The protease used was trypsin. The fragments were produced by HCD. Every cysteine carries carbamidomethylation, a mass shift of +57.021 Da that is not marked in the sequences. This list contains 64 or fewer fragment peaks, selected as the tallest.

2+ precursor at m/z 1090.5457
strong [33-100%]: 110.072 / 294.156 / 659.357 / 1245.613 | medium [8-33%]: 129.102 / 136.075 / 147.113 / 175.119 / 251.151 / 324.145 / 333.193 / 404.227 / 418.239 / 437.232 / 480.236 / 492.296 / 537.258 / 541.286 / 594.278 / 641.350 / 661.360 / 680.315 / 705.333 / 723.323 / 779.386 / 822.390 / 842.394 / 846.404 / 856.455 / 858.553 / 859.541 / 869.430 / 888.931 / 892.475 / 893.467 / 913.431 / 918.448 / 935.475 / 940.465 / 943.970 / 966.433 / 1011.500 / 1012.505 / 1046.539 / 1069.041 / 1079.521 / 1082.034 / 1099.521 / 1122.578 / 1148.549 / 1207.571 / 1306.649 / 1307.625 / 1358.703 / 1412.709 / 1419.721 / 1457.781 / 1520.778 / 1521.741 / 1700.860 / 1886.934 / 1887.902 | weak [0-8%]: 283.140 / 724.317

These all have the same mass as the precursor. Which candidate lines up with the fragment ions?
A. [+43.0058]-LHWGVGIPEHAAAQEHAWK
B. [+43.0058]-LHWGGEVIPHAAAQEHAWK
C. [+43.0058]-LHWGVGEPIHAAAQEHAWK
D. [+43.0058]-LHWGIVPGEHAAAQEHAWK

It's B: [+43.0058]-LHWGGEVIPHAAAQEHAWK. Matching b and y ions: 16 for A, 23 for B, 18 for C and 16 for D.

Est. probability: 99%
Matched peaks: 110.072 [Imm-H] | 129.102 [a1] | 147.113 [y1] | 294.156 [b2] | 324.145 [internal HW] | 333.193 [y2] | 404.227 [y3] | 480.236 [b3] | 537.258 [b4] | 541.286 [y4] | 594.278 [b5] | 723.323 [b6] | 822.390 [b7] | 869.430 [y7] | 888.931 [b16²⁺] | 935.475 [b8] | 940.465 [y8] | 943.970 [y17²⁺] | 1011.500 [y9] | 1012.505 [y18²⁺] | 1082.034 [prec-NH3²⁺] | 1148.549 [y10] | 1245.613 [y11] | 1358.703 [y12] | 1457.781 [y13] | 1700.860 [y16] | 1886.934 [y17]